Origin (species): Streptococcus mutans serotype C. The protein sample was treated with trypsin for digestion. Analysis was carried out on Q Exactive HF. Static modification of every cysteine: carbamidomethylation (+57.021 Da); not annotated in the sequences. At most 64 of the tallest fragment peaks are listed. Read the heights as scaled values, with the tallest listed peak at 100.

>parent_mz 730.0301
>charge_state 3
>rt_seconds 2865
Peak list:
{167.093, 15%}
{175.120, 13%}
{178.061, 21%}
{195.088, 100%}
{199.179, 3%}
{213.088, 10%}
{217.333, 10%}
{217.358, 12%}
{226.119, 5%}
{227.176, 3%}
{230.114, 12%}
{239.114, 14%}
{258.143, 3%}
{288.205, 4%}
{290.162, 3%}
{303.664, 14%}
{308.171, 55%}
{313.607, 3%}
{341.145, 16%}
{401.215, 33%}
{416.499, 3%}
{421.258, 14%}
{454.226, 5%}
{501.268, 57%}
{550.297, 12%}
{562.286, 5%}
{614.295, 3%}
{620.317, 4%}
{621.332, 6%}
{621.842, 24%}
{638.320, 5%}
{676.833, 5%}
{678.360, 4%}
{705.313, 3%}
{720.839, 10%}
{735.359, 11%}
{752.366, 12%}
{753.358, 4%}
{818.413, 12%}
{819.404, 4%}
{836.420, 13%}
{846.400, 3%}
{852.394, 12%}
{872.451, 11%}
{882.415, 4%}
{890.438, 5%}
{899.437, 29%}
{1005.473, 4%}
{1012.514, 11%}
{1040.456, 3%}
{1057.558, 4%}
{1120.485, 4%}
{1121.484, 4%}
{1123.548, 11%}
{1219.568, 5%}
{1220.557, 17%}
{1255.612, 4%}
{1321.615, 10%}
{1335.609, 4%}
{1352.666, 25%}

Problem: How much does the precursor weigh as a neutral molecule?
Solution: M = (m/z − 1.00728) × 3 = 2187.068 Da.

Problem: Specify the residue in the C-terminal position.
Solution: Lysine (K).

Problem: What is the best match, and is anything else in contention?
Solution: GHILEQGTPDQLFNHPQEK
Probability: 99%
Alternative assignments: none close

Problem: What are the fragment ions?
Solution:
- y4+, 501.268
- y5+, 638.320
- y6+, 752.366
- y7+, 899.437
- y8+, 1012.514
- y10+, 1255.612
- y11+, 1352.666
- y11++, 676.833
- b2+, 195.088
- b3+, 308.171
- b4+, 421.258
- b5+, 550.297
- b6+, 678.360
- b8+, 836.420
- y2-H2O+, 258.143
- y5-H2O+, 620.317
- y7-NH3+, 882.415
- y9-NH3+, 1123.548
- y9-NH3++, 562.286
- y11-NH3+, 1335.609
- b3-H2O+, 290.162
- b8-H2O+, 818.413
- b8-NH3+, 819.404
- a2+, 167.093
- internal-IL-CO, 199.179
- internal-PD, 213.088
- internal-PQ, 226.119
- internal-IL, 227.176
- internal-PDQ, 341.145
- internal-PDQL, 454.226

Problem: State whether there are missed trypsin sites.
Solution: No, none.